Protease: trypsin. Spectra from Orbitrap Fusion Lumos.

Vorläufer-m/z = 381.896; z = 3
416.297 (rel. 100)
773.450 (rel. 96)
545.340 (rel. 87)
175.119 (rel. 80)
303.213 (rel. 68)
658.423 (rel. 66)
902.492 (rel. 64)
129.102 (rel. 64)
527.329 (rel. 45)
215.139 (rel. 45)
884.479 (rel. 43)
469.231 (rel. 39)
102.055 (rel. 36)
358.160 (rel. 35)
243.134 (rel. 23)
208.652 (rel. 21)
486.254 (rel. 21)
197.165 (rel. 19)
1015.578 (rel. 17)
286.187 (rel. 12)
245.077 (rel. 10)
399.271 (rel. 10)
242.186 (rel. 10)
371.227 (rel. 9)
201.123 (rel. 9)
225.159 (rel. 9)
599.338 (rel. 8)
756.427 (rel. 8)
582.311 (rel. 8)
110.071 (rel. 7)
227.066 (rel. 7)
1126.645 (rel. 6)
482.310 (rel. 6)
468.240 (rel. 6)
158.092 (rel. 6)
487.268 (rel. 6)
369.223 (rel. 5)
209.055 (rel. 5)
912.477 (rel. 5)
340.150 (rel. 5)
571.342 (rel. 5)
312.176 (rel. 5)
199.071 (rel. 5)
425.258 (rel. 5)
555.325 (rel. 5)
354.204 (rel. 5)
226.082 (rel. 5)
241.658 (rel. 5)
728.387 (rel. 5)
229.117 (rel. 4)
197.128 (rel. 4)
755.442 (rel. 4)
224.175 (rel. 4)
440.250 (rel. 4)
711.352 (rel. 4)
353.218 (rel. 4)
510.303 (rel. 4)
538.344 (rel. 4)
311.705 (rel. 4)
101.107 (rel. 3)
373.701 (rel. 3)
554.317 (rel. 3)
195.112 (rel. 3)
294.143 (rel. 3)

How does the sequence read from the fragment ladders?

Neutral precursor mass: 1142.666 Da, from m/z 381.896 at charge 3+.

Reading the y ions from the C-terminus, with water plus a proton (19.018) as the start:
y1 175.119: +156.101 = R
y2 303.213: +128.094 = K
y3 416.297: +113.084 = L/I
y4 545.340: +129.043 = E
y5 658.423: +113.083 = L/I
y6 773.450: +115.027 = D
y7 902.492: +129.042 = E
y8 1015.578: +113.086 = L/I
Going from the last y ion to the whole peptide (MH+): 128.10 = K

The b series goes from the N-terminus, and its starting value is a proton (1.007):
b2 242.186: +241.179 = a mass that would fit K + L/I
b3 371.227: +129.041 = E
b4 486.254: +115.027 = D
b5 599.338: +113.084 = L/I
b6 728.387: +129.049 = E
Step from the final b ion to the whole peptide (MH+ - H2O): 397.28 = residues not identified by this step

The peptide comes out as KLEDLELKR, calculated mass 1142.666 Da. Caveat: nothing in these steps tells L from I.

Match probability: 0.99
Ion assignments:
101.11 a1
102.06 immonium E
158.09 y1-NH3
175.12 y1
201.12 int(DL-CO)
208.65 y3++
215.14 int(LE-CO)
224.18 b2-H2O
225.16 b2-NH3
227.07 int(ED-H2O)
229.12 int(DL)
242.19 b2
243.13 int(LE)
245.08 int(ED)
286.19 y2-NH3
303.21 y2
340.15 int(LED-H2O)
353.22 b3-H2O
354.20 b3-NH3
358.16 int(LED)
371.23 b3
399.27 y3-NH3
416.30 y3
468.24 b4-H2O
469.23 b4-NH3
486.25 b4
527.33 y4-H2O
545.34 y4
571.34 a5
582.31 b5-NH3
599.34 b5
658.42 y5
711.35 b6-NH3
728.39 b6
755.44 y6-H2O
756.43 y6-NH3
773.45 y6
884.48 y7-H2O
902.49 y7
1015.58 y8